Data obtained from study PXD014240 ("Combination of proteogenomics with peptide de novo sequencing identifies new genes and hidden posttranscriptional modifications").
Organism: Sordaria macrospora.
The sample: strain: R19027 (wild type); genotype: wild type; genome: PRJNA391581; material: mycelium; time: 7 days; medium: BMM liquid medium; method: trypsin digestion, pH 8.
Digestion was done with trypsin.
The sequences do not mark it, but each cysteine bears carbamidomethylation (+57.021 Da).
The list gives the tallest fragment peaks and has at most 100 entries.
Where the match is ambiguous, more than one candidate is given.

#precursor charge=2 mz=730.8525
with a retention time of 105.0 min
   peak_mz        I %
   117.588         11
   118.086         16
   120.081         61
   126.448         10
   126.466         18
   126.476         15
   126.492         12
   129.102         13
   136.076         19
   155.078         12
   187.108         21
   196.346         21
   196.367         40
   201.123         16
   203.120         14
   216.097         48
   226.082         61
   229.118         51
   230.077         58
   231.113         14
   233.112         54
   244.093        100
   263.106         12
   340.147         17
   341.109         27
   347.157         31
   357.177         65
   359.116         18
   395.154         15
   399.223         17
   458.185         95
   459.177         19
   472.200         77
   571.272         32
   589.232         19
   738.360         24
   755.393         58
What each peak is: 118.086 (y1) | 233.112 (y2) | 347.157 (y3) | 244.093 (b2) | 357.177 (b3) | 472.200 (b4) | 571.272 (b5) | 755.393 (b7) | 458.185 (y4-H2O) | 226.082 (b2-H2O) | 340.147 (b3-NH3) | 738.360 (b7-NH3) | 216.097 (a2) | 201.123 (LD-CO internal) | 229.118 (LD internal) | 230.077 (ND internal) | 399.223 (DVLA internal)
Proposed sequence: NELDVLAMVENDV
ID confidence: 99%
Competing matches: none in contention
Monoisotopic mass: 1459.6865 Da
Mass error: +2.7 ppm
Cleavages seen: 8 of 12
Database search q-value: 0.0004
From protein: Uncharacterized protein (SMACR_00333, A0A8S9A896)
Protein positions: 416-428
Species: Sordaria macrospora
Observed mass: 1459.690 Da
Order taken from the database: N1-E2, L6-A7, M8-E10